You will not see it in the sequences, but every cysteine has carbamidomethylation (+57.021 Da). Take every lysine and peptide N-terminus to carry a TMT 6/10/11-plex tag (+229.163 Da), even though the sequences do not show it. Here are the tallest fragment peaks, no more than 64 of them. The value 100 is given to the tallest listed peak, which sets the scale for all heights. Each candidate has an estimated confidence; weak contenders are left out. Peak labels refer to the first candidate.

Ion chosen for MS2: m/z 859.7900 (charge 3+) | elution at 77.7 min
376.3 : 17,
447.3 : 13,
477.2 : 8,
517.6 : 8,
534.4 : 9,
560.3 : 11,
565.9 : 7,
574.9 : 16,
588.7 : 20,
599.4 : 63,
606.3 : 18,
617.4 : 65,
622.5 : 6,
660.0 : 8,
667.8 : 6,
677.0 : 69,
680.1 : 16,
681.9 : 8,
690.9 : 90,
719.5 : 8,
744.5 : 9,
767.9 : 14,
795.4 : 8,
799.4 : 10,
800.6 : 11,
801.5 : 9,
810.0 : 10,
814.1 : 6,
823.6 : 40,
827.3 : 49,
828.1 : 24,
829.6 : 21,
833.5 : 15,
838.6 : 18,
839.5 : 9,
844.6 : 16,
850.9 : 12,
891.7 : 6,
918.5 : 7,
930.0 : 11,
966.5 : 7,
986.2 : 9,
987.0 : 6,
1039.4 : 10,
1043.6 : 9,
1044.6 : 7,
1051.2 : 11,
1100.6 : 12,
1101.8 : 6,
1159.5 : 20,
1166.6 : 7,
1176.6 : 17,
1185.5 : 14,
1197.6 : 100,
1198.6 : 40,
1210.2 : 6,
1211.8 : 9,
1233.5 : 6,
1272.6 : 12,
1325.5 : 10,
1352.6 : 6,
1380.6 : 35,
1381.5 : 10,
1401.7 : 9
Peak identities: 376.3: y1; 477.2: y2; 606.3: y3; 719.5: y4; 833.5: y5; 1043.6: y7; 1100.6: y8; 1197.6: y9; 599.4: y9 2+; 1401.7: y11; 1039.4: b7; 1176.6: b8; 588.7: b8 2+; 1233.5: b9; 617.4: b9 2+; 1380.6: b10; 690.9: b10 2+; 767.9: b12 2+; 930.0: b15 2+; 1051.2: b17 2+; 1159.5: b8-NH3; 681.9: b10-H2O 2+; 534.4: a3; 1044.6: y7 M+1; 1198.6: y9 M+1; 1381.5: b10 M+1
Leading candidate: QFGPYCGHGFPGPLNIETK 99%
Mods: only the fixed ones
Precursor mass error: +8.9 ppm
Explained intensity: 55%
Cleavages seen: 11 of 18
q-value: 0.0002
Order taken from the database: Q1-G7, P13-L14

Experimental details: The specimen is from Homo sapiens. The sample: material: formalin-fixed paraffin-embedded tumour tissue; clinical group: soft tissue sarcoma; mixed: 10 sarcoma patient samples plus pooled reference; fraction: high-pH fraction 05. Digestion protease: trypsin. Peptides were fragmented with CID and the spectra were recorded on Orbitrap Fusion Lumos. Fragments were measured at unit resolution, so match them within 0.5 m/z.